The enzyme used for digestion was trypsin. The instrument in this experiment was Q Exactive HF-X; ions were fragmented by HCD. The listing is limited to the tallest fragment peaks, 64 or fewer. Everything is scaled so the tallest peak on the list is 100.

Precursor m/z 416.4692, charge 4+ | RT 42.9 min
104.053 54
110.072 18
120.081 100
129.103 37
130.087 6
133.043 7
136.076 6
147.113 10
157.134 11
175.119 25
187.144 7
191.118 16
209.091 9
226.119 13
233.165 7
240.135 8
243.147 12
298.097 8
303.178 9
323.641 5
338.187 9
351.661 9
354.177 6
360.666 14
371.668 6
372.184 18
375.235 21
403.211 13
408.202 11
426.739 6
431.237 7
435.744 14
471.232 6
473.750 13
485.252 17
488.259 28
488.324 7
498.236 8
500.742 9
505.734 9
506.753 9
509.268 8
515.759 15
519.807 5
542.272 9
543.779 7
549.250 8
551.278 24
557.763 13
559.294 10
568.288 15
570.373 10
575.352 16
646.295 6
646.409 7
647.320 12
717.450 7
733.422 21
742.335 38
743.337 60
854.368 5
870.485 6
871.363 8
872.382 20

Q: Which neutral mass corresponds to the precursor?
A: 1661.848 Da, the result of (m/z minus 1.00728) times 4.

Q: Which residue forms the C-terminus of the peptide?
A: R (arginine).

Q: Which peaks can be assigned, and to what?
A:
* 175.12 = y1+
* 303.18 = y2+
* 431.24 = y3+
* 488.26 = y4+
* 559.29 = y5+
* 360.67 = b6++
* 473.75 = b8++
* 509.27 = b9++
* 471.23 = y4-NH3+
* 542.27 = y5-NH3+
* 351.66 = b6-H2O++
* 408.20 = b7-H2O++
* 543.78 = b10-H2O++
* 110.07 = H immonium
* 133.04 = C(cam) immonium

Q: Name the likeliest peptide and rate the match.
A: HALHC(cam)TILASAGQQR
Confidence: 99%
Likely also present: FAC(cam)HSASLTVR [z=3] - y3+ 375.24, y5+ 575.35, y7+ 733.42, y8+ 870.49